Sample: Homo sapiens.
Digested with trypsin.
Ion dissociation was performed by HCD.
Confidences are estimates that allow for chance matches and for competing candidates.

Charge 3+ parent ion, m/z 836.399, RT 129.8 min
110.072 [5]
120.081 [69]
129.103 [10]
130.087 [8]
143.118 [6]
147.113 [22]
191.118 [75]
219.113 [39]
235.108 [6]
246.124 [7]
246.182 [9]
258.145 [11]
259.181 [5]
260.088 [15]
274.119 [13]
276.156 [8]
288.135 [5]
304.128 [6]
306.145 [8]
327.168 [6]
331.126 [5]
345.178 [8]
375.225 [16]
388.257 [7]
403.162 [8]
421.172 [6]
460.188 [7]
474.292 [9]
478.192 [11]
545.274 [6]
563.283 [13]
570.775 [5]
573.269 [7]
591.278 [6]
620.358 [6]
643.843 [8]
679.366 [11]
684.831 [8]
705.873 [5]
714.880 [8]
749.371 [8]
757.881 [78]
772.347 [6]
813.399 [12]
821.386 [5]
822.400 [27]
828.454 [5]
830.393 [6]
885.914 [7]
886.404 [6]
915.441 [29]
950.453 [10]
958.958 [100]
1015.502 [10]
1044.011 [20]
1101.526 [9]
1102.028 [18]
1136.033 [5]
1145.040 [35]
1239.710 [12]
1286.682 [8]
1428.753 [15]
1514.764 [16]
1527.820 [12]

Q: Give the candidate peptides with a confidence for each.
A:
1. AFSDGISWEPQC[Carbamidomethyl]NTRFHVVEK [high]

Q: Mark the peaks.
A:
y15++ 958.96
y12++ 757.88
a2+ 191.12
Imm-F 120.08
b2+ 219.11
y19++ 1145.04
y14++ 915.44
y13++ 822.40
y1+ 147.11
y17++ 1044.01
y18++ 13C 1102.03
y12+ 1514.76
y3+ 375.23
int(SDG) 260.09
a6+ 563.28
int(SW) 274.12
y13-H2O++ 813.40
y2-H2O+ 258.15
b5+ 478.19
y1-H2O+ 129.10
y16++ 1015.50
y15-NH3++ 950.45
y4+ 474.29
y18++ 1101.53
y1-NH3+ 130.09
b4-H2O+ 403.16
y12-NH3++ 749.37
b3+ 306.15
y2+ 276.16
b6-H2O+ 573.27
b5-H2O+ 460.19
int(SW-CO) 246.12
b6+ 591.28
prec-H2O+++ 830.39
int(FS) 235.11
b4+ 421.17
y19-H2O++ 1136.03
Imm-H 110.07
b3-H2O+ 288.14